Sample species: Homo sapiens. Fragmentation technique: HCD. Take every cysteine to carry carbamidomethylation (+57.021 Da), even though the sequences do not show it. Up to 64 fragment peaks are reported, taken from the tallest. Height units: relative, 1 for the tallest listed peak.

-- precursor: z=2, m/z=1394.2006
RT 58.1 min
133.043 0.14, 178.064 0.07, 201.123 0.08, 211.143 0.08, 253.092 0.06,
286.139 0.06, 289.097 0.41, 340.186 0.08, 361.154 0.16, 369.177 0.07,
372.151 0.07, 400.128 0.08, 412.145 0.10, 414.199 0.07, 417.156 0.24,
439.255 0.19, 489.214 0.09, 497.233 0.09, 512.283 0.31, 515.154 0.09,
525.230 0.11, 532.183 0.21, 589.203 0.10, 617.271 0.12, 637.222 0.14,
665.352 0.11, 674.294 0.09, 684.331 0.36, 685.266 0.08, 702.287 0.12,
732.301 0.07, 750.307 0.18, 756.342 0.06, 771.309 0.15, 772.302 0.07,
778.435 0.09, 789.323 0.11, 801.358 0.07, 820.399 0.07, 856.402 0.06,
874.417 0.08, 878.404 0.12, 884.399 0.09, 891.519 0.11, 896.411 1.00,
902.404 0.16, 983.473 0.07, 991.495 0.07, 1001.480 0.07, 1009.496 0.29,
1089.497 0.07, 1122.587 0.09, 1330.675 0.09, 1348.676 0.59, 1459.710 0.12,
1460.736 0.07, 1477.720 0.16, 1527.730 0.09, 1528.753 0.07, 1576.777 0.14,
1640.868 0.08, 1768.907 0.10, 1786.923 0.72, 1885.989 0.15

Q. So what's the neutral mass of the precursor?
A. Neutral mass = 2 × (m/z − 1.00728) = 2786.387 Da.

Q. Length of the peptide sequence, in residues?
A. Peptide length = 25 residues.

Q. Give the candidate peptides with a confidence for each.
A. SICQQN[+0.9840]GIVPIVEPEILPDGDHDLK 98%

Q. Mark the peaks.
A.
y(4)	512.283
y(6)	684.331
y(8)	896.411
y(9)	1009.496
y(10)	1122.587
y(12)	1348.676
y(13)	1477.720
y(14)	1576.777
y(16)	1786.923
y(17)	1885.989
b(2)	201.123
b(3)	361.154
b(4)	489.214
b(5)	617.271
b(6)	732.301
b(7)	789.323
b(8)	902.404
b(9)	1001.480
y(8)-H2O	878.404
y(12)-H2O	1330.675
y(13)-H2O	1459.710
y(16)-H2O	1768.907
b(7)-H2O	771.309
b(8)-H2O	884.399
internal PI	211.143
internal DH	253.092
internal N[+0.9840]GI	286.139
internal CQ	289.097
internal PEI	340.186
internal QQN[+0.9840]	372.151
internal QN[+0.9840]GI	414.199
internal CQQ	417.156
internal PIVE	439.255
internal CQQN[+0.9840]	532.183
internal PDGDHD	637.222
internal PIVEPE	665.352
immonium C(cam)	133.043

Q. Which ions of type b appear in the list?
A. b2, b3, b4, b5, b6, b7, b8 and b9.

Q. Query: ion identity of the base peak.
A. The signal at m/z 896.411 corresponds to y(8), namely the last 8 residues (PDGDHDLK), charge 1+.

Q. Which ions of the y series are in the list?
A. y4, y6, y8, y9, y10, y12, y13, y14, y16 and y17.